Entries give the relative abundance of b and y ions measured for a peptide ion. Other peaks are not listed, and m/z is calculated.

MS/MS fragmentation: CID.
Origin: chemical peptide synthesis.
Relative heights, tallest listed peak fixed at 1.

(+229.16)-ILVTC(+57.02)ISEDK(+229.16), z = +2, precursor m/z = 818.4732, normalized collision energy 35
343.254[0.540] <b1>
376.276[0.930] <y1>
456.338[0.760] <b2>
490.750[0.020] <y6^2>
491.303[0.230] <y2>
555.407[0.660] <b3>
620.345[0.130] <y3>
656.454[0.300] <b4>
707.377[0.650] <y4>
820.461[0.040] <y5>
929.569[0.260] <b6>
980.492[0.380] <y6>
1016.601[0.140] <b7>
1081.540[1.000] <y7>
1145.644[0.140] <b8>
1180.608[0.490] <y8>
1260.671[0.730] <b9>
1293.692[0.640] <y9>

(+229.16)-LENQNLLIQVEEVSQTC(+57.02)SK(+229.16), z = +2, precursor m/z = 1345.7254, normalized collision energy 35
376.276[0.010] <y1>
463.308[0.040] <y2>
472.297[0.070] <b2>
586.340[0.080] <b3>
623.338[0.110] <y3>
714.398[0.120] <b4>
724.386[0.170] <y4>
828.441[0.340] <b5>
852.445[0.080] <y5>
939.477[0.530] <y6>
941.525[0.530] <b6>
1038.545[0.270] <y7>
1054.609[0.740] <b7>
1167.693[1.000] <b8>
1295.752[0.340] <b9>
1296.630[0.550] <y9>
1394.820[0.230] <b10>
1395.699[0.400] <y10>
1523.757[0.620] <y11>
1636.841[0.380] <y12>
1652.906[0.170] <b12>
1749.925[0.240] <y13>
1751.974[0.230] <b13>
1839.006[0.030] <b14>
1863.010[0.070] <y14>
1967.065[0.030] <b15>
1977.052[0.060] <y15>

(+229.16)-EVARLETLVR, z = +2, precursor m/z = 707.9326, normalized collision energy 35
274.187[0.026] <y2>
359.213[0.260] <b1>
387.271[0.052] <y3>
399.755[0.026] <b5^2>
443.777[0.026] <y7^2>
458.281[0.143] <b2>
464.277[0.091] <b6^2>
479.296[0.013] <y8^2>
488.319[0.779] <y4>
514.801[0.065] <b7^2>
529.318[1.000] <b3>
571.343[0.208] <b8^2>
617.362[0.078] <y5>
620.877[0.675] <b9^2>
685.419[0.935] <b4>
730.446[0.234] <y6>
798.503[0.104] <b5>
886.547[0.039] <y7>
927.546[0.779] <b6>
957.584[0.078] <y8>
1028.594[0.039] <b7>
1056.652[0.156] <y9>
1141.678[0.156] <b8>
1240.746[0.909] <b9>

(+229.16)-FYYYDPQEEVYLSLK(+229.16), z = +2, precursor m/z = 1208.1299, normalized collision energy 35
376.276[0.040] <y1>
377.239[0.050] <b1>
489.360[0.030] <y2>
540.302[0.110] <b2>
540.829[0.030] <y7^2>
576.392[0.080] <y3>
669.379[0.020] <y9^2>
689.476[0.050] <y4>
703.365[0.120] <b3>
852.539[0.070] <y5>
866.429[0.110] <b4>
951.608[0.040] <y6>
981.456[1.000] <b5>
1080.650[0.050] <y7>
1335.609[0.040] <b8>
1337.751[0.010] <y9>
1434.804[0.790] <y10>
1464.652[0.040] <b9>
1549.831[0.080] <y11>
1563.720[0.040] <b10>
1712.894[0.050] <y12>
1726.784[0.040] <b11>
1839.868[0.040] <b12>
1875.958[0.050] <y13>

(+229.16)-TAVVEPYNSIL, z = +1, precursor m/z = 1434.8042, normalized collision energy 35
402.255[0.030] <b2>
501.323[0.250] <b3>
600.392[0.320] <b4>
706.377[0.060] <y6>
729.434[1.000] <b5>
826.487[0.050] <b6>
835.420[0.020] <y7>
934.488[0.010] <y8>
989.551[0.120] <b7>
1103.593[0.220] <b8>
1104.594[0.030] <y10>
1190.625[0.320] <b9>
1303.710[0.320] <b10>